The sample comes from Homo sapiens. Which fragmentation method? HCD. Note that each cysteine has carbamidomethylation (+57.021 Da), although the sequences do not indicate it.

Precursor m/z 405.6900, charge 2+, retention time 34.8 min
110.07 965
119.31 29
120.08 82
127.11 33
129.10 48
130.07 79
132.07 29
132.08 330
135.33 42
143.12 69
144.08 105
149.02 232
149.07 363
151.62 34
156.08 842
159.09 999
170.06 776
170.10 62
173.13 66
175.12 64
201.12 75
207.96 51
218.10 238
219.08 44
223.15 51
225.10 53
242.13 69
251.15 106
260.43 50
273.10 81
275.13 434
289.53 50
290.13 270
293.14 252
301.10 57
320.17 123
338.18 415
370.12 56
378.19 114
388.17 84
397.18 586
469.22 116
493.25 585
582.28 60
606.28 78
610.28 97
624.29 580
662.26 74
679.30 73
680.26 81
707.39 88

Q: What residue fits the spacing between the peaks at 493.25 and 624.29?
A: The spacing of 131.04 matches methionine (M), whose residue mass is 131.04.

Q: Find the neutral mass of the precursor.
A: The calculation (m/z − 1.00728) × 2 returns 809.365 Da.

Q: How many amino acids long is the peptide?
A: A total of 6 residues.

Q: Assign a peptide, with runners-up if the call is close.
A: WMSLHH
Est. probability: 0.95

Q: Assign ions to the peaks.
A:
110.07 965 H immonium
119.31 29 unknown
120.08 82 unknown
127.11 33 unknown
129.10 48 unknown
130.07 79 unknown
132.07 29 unknown
132.08 330 unknown
135.33 42 unknown
143.12 69 unknown
144.08 105 unknown
149.02 232 unknown
149.07 363 unknown
151.62 34 unknown
156.08 842 y1
159.09 999 W immonium
170.06 776 unknown
170.10 62 unknown
173.13 66 internal SL-28
175.12 64 unknown
201.12 75 internal SL
207.96 51 unknown
218.10 238 unknown
219.08 44 unknown
223.15 51 internal LH-28
225.10 53 unknown
242.13 69 unknown
251.15 106 internal LH
260.43 50 unknown
273.10 81 unknown
275.13 434 y2-18
289.53 50 unknown
290.13 270 a2
293.14 252 y2
301.10 57 unknown
320.17 123 internal SLH-18
338.18 415 internal SLH
370.12 56 unknown
378.19 114 unknown
388.17 84 unknown
397.18 586 precursor-17^2+
469.22 116 internal MSLH
493.25 585 y4
582.28 60 unknown
606.28 78 y5-18
610.28 97 unknown
624.29 580 y5
662.26 74 unknown
679.30 73 unknown
680.26 81 unknown
707.39 88 unknown